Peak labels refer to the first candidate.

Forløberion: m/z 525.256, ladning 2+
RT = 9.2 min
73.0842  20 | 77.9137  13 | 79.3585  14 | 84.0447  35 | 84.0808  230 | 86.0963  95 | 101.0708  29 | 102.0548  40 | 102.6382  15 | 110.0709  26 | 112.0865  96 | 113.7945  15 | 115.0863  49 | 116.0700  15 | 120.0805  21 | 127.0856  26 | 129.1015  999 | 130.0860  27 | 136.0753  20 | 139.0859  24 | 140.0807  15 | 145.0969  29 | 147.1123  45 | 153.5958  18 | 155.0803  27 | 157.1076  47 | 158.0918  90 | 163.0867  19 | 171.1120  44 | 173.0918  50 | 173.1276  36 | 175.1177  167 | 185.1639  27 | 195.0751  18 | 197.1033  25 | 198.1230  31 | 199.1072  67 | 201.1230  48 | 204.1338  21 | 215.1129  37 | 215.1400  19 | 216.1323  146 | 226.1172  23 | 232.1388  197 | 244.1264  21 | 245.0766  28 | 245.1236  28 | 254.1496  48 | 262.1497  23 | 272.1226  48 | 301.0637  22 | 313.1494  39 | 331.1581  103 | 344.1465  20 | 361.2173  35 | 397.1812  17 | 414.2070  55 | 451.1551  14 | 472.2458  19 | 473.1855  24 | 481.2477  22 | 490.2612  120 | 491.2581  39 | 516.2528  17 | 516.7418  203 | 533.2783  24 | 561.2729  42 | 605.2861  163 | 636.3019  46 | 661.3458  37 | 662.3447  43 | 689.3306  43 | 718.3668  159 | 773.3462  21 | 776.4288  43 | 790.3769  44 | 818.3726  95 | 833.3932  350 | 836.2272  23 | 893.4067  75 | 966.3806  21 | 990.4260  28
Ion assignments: 175.1177 y1 +R, 232.1388 y2 +G, 245.1236 y4++ +QE, 636.3019 y5 +F, 893.4067 y8 +GAE, 414.2070 b4, 561.2729 b5 +F, 689.3306 b6 +Q, 818.3726 b7 +E, 157.1076 y1-H2O, 158.0918 y1-NH3, 215.1129 y2-NH3, 197.1033 b2-NH3, 397.1812 b4-NH3, 533.2783 a5, 790.3769 a7, 516.2528 p-H2O++, 516.7418 p-NH3++, 84.0447 immonium E-H2O, 101.0708 immonium Q, 102.0548 immonium E, 112.0865 immonium R-NH3, 120.0805 immonium F
Proposed peptides:
#1 RGAEFQEGR	firm, 99%
Intensity explained: 28% | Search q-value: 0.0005 | Protein match: DUF5667 domain-containing protein (NITMOv2_1023, A0A0K2G948) | Location: 205-213 | Organism: Nitrospira moscoviensis | Order taken from the database: G2-E4

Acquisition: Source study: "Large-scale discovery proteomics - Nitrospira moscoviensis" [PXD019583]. Sample species: Nitrospira moscoviensis. Conditions of this sample: run type: fraction series; strain: M-1; genome: NZ_CP011801.1; material: cells; medium: NOB mineral salts medium with nitrite; setting: membrane bioreactor, steady state; extract: soluble protein fraction, high pH reversed-phase fractionated; fraction: high pH fraction 1. Digestion was done with trypsin. Mass spectrometer: Q Exactive.